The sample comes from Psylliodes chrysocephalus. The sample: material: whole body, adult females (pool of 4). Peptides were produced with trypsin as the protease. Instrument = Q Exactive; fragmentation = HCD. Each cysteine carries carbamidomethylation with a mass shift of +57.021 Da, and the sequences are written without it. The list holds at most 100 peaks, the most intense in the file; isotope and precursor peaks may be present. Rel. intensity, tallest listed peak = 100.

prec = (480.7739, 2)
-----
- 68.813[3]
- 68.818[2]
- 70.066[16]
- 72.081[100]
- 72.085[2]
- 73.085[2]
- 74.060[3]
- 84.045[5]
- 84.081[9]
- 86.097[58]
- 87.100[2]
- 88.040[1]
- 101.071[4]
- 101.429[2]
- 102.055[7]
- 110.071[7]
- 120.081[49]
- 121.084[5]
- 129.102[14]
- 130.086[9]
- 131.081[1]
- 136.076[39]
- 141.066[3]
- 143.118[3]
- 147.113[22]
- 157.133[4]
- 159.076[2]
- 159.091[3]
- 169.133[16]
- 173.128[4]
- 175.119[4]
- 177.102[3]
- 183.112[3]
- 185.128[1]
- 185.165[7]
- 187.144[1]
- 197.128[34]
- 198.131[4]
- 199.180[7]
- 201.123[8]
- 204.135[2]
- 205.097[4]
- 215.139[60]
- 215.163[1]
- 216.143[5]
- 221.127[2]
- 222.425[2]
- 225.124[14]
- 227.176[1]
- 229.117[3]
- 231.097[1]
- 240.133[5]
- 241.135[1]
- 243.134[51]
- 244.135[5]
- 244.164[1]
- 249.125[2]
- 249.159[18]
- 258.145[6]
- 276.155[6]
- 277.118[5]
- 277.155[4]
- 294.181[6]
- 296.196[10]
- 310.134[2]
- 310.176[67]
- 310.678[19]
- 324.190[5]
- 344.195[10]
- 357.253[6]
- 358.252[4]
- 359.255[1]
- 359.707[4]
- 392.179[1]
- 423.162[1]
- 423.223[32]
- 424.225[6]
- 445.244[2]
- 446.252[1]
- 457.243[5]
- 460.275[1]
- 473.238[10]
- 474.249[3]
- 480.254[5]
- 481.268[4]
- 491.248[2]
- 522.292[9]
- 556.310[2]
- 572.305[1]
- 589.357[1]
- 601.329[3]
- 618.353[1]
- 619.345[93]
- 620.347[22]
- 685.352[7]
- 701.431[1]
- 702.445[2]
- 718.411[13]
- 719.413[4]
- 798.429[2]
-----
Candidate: ELVPVFEK (almost certain)
Mods: none; Share of listed intensity explained: 78%; Bonds covered: 6 of 7; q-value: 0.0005
Fragment annotation:
72.08  imm. V
619.35  y5+
310.18  y5++
215.14  a2+
86.10  imm. L/I
243.13  b2+
120.08  imm. F
197.13  internal VP
423.22  y3+
620.35  y5+ 13C
147.11  y1+
310.68  y5++ 13C
70.07  imm. P
169.13  internal VP-CO
129.10  y1-H2O+
225.12  b2-H2O+
718.41  y6+
473.24  internal PVFE
296.20  internal VPV
344.20  internal PVF
522.29  y4+
84.08  imm. K-NH3
130.09  y1-NH3+
102.06  a1+
258.15  y2-H2O+
276.16  y2+
424.23  y3+ 13C
84.05  imm. E-H2O
277.12  internal FE
216.14  a2+ 13C
121.08  imm. F 13C
324.19  b3-H2O+
244.14  b2+ 13C
359.71  y6++
719.41  y6+ 13C
198.13  internal VP 13C
601.33  y5-H2O+
73.09  imm. V 13C
249.13  internal FE-CO
87.10  imm. L/I 13C